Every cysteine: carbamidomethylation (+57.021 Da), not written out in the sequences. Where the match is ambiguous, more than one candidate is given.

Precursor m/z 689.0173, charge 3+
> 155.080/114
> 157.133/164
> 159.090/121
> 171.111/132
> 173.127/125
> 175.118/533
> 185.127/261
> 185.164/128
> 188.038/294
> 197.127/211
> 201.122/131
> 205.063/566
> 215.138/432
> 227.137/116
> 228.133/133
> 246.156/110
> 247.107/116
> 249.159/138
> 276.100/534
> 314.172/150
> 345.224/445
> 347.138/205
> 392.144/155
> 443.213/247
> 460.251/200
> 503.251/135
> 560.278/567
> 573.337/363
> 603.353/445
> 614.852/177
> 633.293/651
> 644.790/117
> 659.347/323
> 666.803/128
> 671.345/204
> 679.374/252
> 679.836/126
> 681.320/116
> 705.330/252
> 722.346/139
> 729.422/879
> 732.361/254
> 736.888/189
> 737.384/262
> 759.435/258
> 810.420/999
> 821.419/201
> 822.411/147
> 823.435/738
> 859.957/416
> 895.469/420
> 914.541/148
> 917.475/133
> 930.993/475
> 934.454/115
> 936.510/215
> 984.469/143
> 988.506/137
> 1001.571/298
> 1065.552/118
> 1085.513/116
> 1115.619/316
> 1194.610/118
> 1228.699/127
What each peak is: internal AV at 171.11; internal VT-28 at 173.13; y1 at 175.12; internal PV at 197.13; internal VT at 201.12; b2 at 205.06; internal IN at 228.13; b3 at 276.10; y3 at 345.22; b4 at 347.14; internal FDE at 392.14; y12^2 at 614.85; y13^2 at 679.37; y7 at 729.42; y14^2 at 736.89; y14^2 13C at 737.38; y15^2 at 810.42; y16^2 at 859.96; y17^2 at 895.47; y9 at 914.54; y18^2 at 930.99; y10 at 1001.57; y11 at 1115.62; y12 at 1228.70
Proposed sequence: GM(+15.99)AAVFDEINSGKPVTSGLR
Confidence: 0.99
Mods: oxidation on M2
Explained intensity: 48%
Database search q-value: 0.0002
Precursor neutral mass: 2064.030 Da
Residues whose order the peaks leave open: G1-M2, G12-K13, P14-S17, G18-L19
Further peaks fit a co-eluting peptide: LAEEIGYPVM(+15.99)IK [z=2] - b2 at 185.13; b3 at 314.17; b4 at 443.21; y5 at 603.35; y7 at 823.44; y10 at 1194.61

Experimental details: The biological material was derived from Nicotiana benthamiana. Sample conditions: material: leaf; treatment: biotin labelling; time: 2 h; extract: streptavidin enrichment of biotinylated proteins. Proteolysis was carried out with trypsin. Recorded with HCD fragmentation (instrument: Q Exactive).